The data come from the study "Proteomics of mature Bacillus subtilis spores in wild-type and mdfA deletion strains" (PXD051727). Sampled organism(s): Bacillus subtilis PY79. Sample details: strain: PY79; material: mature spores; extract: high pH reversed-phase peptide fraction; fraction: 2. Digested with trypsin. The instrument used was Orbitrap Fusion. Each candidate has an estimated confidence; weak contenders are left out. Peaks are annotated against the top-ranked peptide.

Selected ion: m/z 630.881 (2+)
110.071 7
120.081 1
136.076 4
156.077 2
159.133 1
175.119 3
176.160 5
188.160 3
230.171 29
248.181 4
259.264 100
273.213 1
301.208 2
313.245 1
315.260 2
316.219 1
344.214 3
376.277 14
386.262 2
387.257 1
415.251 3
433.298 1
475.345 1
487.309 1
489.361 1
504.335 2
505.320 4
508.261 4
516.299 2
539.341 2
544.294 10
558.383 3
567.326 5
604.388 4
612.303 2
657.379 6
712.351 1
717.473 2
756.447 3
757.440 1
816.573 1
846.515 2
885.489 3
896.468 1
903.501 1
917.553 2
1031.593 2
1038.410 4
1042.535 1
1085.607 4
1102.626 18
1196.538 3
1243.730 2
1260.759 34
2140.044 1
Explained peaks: 376.277 y1 +K(+229.16), 505.320 y2 +E, 604.388 y3 +V, 717.473 y4 +I, 846.515 y5 +E, 917.553 y6 +A, 344.214 b1 +(+229.16)-N, 415.251 b2 +A, 544.294 b3 +E, 657.379 b4 +I, 756.447 b5 +V, 885.489 b6 +E, 487.309 y2-H2O, 316.219 a1, 387.257 a2, 516.299 a3, 1260.759 parent, 230.171 whole tag
Potential peptides:
- (+229.16)-NAEIVEK(+229.16), high
Theoretical neutral mass: 1259.7491 Da
Bond coverage: 6 of 6
From protein: Isoleucine--tRNA ligase (ileS, Q45477)
Position in protein: 911-917
Neutral mass: 1259.747 Da